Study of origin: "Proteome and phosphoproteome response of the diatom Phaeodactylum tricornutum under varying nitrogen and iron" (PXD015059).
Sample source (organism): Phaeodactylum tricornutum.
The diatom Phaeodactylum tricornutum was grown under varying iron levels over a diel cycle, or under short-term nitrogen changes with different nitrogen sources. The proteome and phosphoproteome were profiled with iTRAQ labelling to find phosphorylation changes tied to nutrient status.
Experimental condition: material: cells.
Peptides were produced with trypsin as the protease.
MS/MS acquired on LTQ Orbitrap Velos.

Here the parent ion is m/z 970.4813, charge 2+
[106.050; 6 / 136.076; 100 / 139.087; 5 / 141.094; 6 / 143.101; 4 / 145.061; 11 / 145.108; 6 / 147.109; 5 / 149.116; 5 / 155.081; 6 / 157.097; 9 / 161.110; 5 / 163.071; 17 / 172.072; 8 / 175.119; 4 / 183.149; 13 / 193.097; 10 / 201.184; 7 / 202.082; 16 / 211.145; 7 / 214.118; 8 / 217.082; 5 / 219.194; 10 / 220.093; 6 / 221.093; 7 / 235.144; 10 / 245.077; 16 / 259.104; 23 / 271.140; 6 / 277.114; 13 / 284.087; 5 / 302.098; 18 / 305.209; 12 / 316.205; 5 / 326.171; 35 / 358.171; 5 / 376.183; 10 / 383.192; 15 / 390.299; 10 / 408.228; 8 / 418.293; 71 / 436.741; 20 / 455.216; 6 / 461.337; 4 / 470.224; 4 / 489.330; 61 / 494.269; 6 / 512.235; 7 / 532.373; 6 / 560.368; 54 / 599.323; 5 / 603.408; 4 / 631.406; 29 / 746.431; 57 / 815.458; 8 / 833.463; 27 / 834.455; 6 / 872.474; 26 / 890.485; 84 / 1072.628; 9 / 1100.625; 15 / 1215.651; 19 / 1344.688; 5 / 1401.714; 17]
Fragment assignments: 106.050 y1 +S, 163.071 y2 +G, 220.093 y3 +G, 277.114 y4 +G, 376.183 y5 +V, 418.293 b1 +[+304.2054]-L, 489.330 b2 +A, 560.368 b3 +A, 631.406 b4 +A, 746.431 b5 +D, 833.463 b6 +S, 890.485 b7 +G, 1100.625 b9 +PL, 1215.651 b10 +D, 1344.688 b11 +E, 1401.714 b12 +G, 145.061 y2-18, 202.082 y3-18, 259.104 y4-18, 358.171 y5-18, 815.458 b6-18, 872.474 b7-18, 390.299 a1, 461.337 a2, 532.373 a3, 603.408 a4, 1072.628 a9, 155.081 internal GP, 157.097 internal VG, 172.072 internal GGG, 183.149 internal PL-28, 193.097 internal GY-28, 211.145 internal PL, 214.118 internal AAA, 217.082 internal DE-28, 221.093 internal GY, 245.077 internal DE, 271.140 internal VGGG, 284.087 internal DEG-18, 302.098 internal DEG, 326.171 internal PLD, 383.192 internal GPLD, 455.216 internal PLDE, 512.235 internal PLDEG, 136.076 imm Y, 305.209 cleaved tag
ID: [+304.2054]-LAAADSGPLDEGYVGGGS
Certainty: 0.99
Next best: nothing close
PTMs: an iTRAQ 8-plex tag on the N-terminus
Chemical formula: C76[13C]7H130N21[15N]O31
Calculated mass: 1938.9478 Da
Mass error: +0.2 ppm
Backbone bonds with an ion: 16 of 17
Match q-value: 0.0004
Protein match: Uncharacterized protein (PTTT1_LOCUS49357, A0A8J9XCC0)